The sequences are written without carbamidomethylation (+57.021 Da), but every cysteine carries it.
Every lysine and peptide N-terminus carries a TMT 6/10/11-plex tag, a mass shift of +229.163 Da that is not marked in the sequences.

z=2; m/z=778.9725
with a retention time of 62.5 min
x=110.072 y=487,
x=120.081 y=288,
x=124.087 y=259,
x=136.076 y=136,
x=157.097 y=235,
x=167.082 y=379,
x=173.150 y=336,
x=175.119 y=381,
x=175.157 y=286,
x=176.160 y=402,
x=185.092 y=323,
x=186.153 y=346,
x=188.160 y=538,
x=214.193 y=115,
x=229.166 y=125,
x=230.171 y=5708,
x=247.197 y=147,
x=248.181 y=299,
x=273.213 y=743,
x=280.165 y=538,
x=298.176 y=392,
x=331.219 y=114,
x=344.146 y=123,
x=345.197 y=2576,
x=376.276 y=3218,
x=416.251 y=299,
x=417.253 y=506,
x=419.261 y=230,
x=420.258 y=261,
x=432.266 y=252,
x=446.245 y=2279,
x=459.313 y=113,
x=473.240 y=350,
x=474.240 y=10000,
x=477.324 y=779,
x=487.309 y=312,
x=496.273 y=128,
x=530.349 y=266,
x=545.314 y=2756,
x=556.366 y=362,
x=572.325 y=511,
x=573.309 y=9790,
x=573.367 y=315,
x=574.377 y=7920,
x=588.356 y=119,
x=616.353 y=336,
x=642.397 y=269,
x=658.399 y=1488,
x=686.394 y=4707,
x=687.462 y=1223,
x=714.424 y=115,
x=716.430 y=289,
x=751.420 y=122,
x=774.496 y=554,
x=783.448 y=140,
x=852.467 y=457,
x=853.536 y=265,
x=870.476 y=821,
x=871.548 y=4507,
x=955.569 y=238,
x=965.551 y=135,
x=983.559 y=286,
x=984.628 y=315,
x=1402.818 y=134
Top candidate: DEVIPSLPTK
Reliability: 0.99
Mods: only the fixed ones; Elemental formula: C65[13C]8H123N13[15N]2O21; Calculated monoisotopic mass: 1555.9227 Da; Precursor error: +5.0 ppm; Cleavages seen: 9 of 9; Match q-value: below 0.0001; Source protein: Mimecan (Ogn, Q62000); Location: 76-85; Order not fixed by the main ion series: none
Assignments:
  157.097 int. PS-28
  167.082 int. PS-18
  185.092 int. PS
  230.171 tag ion
  280.165 int. IPS-18
  298.176 int. IPS
  345.197 b1
  376.276 y1
  446.245 a2
  459.313 y2-18
  474.240 b2
  477.324 y2
  545.314 a3
  556.366 y3-18
  573.309 b3
  574.377 y3
  658.399 a4
  686.394 b4
  687.462 y4
  774.496 y5
  783.448 b5
  852.467 b6-18
  853.536 y6-18
  870.476 b6
  871.548 y6
  955.569 a7
  965.551 b7-18
  983.559 b7
  984.628 y7

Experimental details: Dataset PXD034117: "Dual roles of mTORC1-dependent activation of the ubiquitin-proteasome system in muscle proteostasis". The sample under study is from Mus musculus. Proteomics of mouse muscle with chronic mTORC1 stimulation through muscle-specific Tsc1 deletion, with or without PKB/Akt stimulation, compared with controls. The study tests how mTORC1 drives ubiquitin-proteasome system stimulation and muscle atrophy. Sample conditions: material: skeletal muscle. Enzyme used for proteolysis: trypsin. Instrument: Q Exactive HF.